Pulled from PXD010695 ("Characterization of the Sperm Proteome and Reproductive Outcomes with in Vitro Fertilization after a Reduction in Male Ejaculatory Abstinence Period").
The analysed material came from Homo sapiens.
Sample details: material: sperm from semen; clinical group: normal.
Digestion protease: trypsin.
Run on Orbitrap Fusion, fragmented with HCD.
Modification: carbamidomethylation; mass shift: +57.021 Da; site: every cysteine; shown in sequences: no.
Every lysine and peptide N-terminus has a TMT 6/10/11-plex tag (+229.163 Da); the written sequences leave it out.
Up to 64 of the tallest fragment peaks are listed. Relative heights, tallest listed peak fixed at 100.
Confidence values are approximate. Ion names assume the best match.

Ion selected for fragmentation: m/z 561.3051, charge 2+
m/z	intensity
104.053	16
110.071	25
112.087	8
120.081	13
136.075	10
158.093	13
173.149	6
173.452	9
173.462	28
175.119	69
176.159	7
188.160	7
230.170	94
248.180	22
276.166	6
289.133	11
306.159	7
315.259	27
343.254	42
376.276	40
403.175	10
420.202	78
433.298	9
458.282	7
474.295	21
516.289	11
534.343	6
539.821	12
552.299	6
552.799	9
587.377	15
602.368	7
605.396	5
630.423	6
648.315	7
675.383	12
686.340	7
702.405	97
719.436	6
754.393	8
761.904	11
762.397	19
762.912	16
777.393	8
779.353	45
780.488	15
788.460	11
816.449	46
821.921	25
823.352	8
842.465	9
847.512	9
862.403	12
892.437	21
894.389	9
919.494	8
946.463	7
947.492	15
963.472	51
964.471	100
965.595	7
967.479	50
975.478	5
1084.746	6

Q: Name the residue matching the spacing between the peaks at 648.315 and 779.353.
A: The distance between the peaks is 131.038, which fits the residue mass of methionine (M), 131.040.

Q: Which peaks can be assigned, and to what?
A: 104.053 (immonium M) | 112.087 (immonium R-NH3) | 158.093 (y1-NH3) | 175.119 (y1) | 230.170 (intact tag) | 289.133 (y2-NH3) | 306.159 (y2) | 315.259 (a1) | 343.254 (b1) | 403.175 (y3-NH3) | 420.202 (y3) | 474.295 (b2) | 552.299 (parent-H2O++) | 587.377 (b3) | 648.315 (y5) | 702.405 (b4) | 779.353 (y6) | 816.449 (b5) | 919.494 (a6) | 947.492 (b6)

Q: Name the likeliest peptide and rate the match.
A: IMLDNMR
Confidence: 99%

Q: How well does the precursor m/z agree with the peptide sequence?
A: The calculated value is m/z 561.3041, and the resulting error is +1.8 ppm.

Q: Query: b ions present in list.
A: b1, b2, b3, b4, b5 and b6.

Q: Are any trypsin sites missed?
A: The peptide contains none.